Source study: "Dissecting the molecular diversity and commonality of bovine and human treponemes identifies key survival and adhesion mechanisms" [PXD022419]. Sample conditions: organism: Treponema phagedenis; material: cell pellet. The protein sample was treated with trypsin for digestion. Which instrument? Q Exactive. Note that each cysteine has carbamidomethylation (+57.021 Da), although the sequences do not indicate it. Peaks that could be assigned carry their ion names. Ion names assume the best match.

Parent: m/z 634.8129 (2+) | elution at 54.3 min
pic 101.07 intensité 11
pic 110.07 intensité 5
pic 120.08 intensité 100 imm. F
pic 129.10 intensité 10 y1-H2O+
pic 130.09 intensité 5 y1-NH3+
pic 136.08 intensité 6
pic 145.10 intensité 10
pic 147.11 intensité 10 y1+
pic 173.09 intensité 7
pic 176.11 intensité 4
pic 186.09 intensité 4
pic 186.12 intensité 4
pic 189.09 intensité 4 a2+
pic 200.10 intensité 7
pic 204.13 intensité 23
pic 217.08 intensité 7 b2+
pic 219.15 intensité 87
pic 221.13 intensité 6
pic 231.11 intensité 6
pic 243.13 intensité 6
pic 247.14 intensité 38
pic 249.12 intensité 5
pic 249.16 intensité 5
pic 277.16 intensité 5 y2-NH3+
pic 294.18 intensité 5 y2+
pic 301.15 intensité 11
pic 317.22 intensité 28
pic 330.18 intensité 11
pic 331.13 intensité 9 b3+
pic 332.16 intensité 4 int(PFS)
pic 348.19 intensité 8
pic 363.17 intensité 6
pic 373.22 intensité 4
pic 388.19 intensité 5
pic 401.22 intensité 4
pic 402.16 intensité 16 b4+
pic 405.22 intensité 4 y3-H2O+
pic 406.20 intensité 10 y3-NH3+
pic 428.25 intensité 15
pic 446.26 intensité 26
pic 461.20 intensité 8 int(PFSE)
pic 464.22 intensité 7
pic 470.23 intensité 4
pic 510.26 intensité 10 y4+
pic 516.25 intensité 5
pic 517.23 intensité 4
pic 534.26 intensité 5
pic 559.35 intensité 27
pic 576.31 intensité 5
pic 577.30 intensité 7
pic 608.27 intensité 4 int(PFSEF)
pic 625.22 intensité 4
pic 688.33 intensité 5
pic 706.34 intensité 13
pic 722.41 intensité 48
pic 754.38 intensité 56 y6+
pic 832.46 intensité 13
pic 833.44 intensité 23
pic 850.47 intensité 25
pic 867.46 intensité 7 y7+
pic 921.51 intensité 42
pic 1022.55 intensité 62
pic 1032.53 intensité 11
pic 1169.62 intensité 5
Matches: {"TDNAIPFSEFK": 0.99}
Chemical formula: C58H85N13O19
Explained intensity: 29%
Bonds covered: 7 of 10
Protein: ATP-dependent zinc metalloprotease FtsH (ftsH, A0A0B7GPU4)
Position in protein: 62-72
Precursor neutral mass: 1267.611 Da
Order taken from the database: T1-D2, P6-F7, S8-E9
Another precursor seems to contribute: VFTAQYLELGK (2+), giving 204.13 y2+ | 247.14 b2+ | 317.22 y3+ | 348.19 b3+ | 446.26 y4+ | 559.35 y5+ | 722.41 y6+ | 850.47 y7+ | 921.51 y8+ | 1022.55 y9+ | 1169.62 y10+